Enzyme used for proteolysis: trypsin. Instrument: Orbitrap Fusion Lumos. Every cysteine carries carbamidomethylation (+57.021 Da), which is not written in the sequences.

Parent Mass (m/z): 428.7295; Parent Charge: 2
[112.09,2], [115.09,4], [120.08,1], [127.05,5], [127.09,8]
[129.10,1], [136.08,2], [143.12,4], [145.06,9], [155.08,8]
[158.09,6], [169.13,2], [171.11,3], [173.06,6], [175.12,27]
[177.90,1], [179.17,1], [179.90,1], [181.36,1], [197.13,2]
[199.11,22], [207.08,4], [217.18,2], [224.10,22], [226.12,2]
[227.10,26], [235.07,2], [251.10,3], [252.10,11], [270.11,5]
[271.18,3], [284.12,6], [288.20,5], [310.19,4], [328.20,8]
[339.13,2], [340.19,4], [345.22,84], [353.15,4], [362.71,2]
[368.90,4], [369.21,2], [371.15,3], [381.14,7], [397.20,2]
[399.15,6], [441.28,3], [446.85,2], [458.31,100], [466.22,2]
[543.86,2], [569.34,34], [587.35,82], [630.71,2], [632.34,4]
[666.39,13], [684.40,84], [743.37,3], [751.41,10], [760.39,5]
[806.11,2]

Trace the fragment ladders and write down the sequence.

Neutral mass 855.444 Da (precursor m/z 428.7295, 2+).

Stepping through the y ions from the C-terminus, beginning from water plus a proton (19.018):
y1 175.12: +156.10 = R
y2 288.20: +113.08 = L/I
y3 345.22: +57.02 = G
y4 458.31: +113.09 = L/I
y5 587.35: +129.04 = E
y6 684.40: +97.05 = P
What remains between the final y ion and the whole peptide (MH+)? 172.05 = a gap that could be D + G

The b series is read from the N-terminus and starts from a proton (1.007):
b2 173.06: +172.05 = a gap that could be D + G
b3 270.11: +97.05 = P
b4 399.15: +129.04 = E

Putting the steps together: <gap 172.05>PELGLR. This is not a full sequence. Any L could be I.

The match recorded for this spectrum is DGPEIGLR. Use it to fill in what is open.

172.05 = DG (calculated 172.048)
Calculated mass 855.445 Da; observed 855.444 Da.

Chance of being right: 0.99
Peak identities:
175.12,y1+
288.20,y2+
345.22,y3+
458.31,y4+
587.35,y5+
684.40,y6+
173.06,b2+
270.11,b3+
399.15,b4+
158.09,y1-NH3+
271.18,y2-NH3+
328.20,y3-NH3+
441.28,y4-NH3+
569.34,y5-H2O+
666.39,y6-H2O+
362.71,y7-NH3++
252.10,b3-H2O+
381.14,b4-H2O+
145.06,a2+
371.15,a4+
127.09,internal GP-CO
143.12,internal IG-CO
155.08,internal GP
171.11,internal IG
199.11,internal PE-CO
227.10,internal PE
284.12,internal GPE
340.19,internal PEI
397.20,internal GPEI
112.09,R-NH3 immonium